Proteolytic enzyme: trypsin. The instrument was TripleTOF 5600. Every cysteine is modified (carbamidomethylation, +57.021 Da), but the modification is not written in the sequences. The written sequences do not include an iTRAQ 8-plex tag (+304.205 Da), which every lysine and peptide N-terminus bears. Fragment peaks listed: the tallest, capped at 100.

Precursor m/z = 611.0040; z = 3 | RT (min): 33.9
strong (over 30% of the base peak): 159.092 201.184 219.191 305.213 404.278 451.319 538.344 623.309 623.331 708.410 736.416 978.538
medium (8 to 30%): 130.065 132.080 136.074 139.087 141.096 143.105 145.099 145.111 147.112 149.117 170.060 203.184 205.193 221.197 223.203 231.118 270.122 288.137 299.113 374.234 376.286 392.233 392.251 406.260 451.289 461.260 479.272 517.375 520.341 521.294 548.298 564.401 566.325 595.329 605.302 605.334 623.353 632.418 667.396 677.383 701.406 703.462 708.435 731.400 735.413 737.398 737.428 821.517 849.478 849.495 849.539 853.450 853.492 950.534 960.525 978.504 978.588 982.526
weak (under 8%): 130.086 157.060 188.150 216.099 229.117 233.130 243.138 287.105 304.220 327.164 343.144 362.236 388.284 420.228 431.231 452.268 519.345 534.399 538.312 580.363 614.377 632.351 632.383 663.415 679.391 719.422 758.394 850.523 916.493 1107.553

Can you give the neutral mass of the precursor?
1829.990 Da; that is (m/z − 1.00728) times 3.

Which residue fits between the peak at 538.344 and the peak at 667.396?
gap=129.052; residue=glutamate (E); residue mass=129.043

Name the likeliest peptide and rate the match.
SSSGLLEWESK [confident, 99%]

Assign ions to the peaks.
159.092 imm(W), 305.213 intact tag, 392.251 b1, 451.289 a2, 451.319 y1, 461.260 b2-H2O, 479.272 b2, 520.341 y2-H2O, 538.312 a3, 538.344 y2, 548.298 y6^2, 605.334 precursor-NH3^3, 623.331 b4, 667.396 y3, 736.416 b5, 849.495 b6, 960.525 b7-H2O, 978.538 b7, 982.526 y5

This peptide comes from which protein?
RRM domain-containing protein (HNRNPL, A0ABI8AAC1), residues 578 to 588.

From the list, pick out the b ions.
b1, b2, b4, b5, b6 and b7.